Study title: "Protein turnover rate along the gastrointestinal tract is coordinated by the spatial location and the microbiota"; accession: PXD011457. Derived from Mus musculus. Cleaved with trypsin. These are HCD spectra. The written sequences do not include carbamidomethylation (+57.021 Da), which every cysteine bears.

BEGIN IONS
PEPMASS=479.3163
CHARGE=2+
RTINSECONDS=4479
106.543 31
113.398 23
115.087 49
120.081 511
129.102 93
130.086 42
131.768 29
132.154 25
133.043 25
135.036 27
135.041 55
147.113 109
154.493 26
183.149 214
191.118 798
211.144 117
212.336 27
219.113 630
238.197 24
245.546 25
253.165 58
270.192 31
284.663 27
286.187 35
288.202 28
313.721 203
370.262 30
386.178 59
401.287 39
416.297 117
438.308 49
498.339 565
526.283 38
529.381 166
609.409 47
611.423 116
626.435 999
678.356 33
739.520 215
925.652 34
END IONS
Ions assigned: {"imm(F)": 120.08, "y1-H2O": 129.10, "y1-NH3": 130.09, "y1": 147.11, "internal LP-CO": 183.15, "a2": 191.12, "internal LP": 211.14, "b2": 219.11, "internal LR": 270.19, "y2-NH3": 286.19, "y5++": 313.72, "y6++": 370.26, "y3": 416.30, "y4": 529.38, "y5-NH3": 609.41, "y5": 626.44, "y6": 739.52}
First choice: AFLPLLRK (very high)
PTMs: none
Formula: C47H80N12O9
Theoretical neutral mass: 956.6171 Da
Precursor mass error: +1.0 ppm
Intensity explained: 76%
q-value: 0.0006
Source protein: Estradiol 17-beta-dehydrogenase 2 (Hsd17b2, P51658)
Organism: Mus musculus
Precursor neutral mass: 956.618 Da
Stretches of unproven order: A1-F2, L6-R7